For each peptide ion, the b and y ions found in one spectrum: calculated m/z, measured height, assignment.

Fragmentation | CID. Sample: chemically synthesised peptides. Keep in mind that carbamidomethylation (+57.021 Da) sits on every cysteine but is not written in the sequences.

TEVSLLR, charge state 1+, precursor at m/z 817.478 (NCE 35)
288.203;20 <y2>|330.166;30 <b3>|401.287;30 <y3>|417.198;10 <b4>|488.319;20 <y4>|530.282;30 <b5>|587.388;1000 <y5>|643.366;30 <b6>
716.430;40 <y6>

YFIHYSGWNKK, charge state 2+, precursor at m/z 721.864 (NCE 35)
275.208;40 <y2>|311.139;240 <b2>|389.251;60 <y3>|406.192;40 <b6²⁺>|424.223;30 <b3>|510.257;460 <y8²⁺>|561.282;290 <b4>|566.799;690 <y9²⁺>
575.330;80 <y4>|584.764;20 <b9²⁺>|632.352;180 <y5>|640.333;250 <y10²⁺>|648.812;60 <b10²⁺>|724.345;40 <b5>|811.377;130 <b6>|868.399;50 <b7>
882.447;1000 <y7>|1019.506;820 <y8>|1054.478;190 <b8>|1132.590;210 <y9>|1168.521;260 <b9>|1279.658;30 <y10>|1296.616;230 <b10>

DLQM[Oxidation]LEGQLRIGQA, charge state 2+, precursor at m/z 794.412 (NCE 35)
275.135;110 <y3>|388.219;100 <y4>|393.235;20 <y7²⁺>|486.267;10 <y9²⁺>|542.809;20 <y10²⁺>|544.320;100 <y5>|600.806;680 <b10²⁺>|616.327;10 <y11²⁺>
617.296;10 <b5>|657.404;600 <y6>|680.356;10 <y12²⁺>|685.858;120 <b12²⁺>|736.898;60 <y13²⁺>|746.339;20 <b6>|749.888;1000 <b13²⁺>|785.463;150 <y7>
1200.604;440 <b10>|1313.688;860 <b11>|1370.710;140 <b12>

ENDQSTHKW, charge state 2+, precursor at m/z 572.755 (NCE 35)
205.097;533 <y1>|244.093;200 <b2>|333.192;867 <y2>|359.120;67 <b3>|393.698;600 <y6²⁺>|451.212;400 <y7²⁺>|470.251;867 <y3>|487.178;133 <b4>
508.233;1000 <y8²⁺>|658.331;667 <y5>|786.389;400 <y6>|812.317;533 <b7>|901.416;333 <y7>|940.412;600 <b8>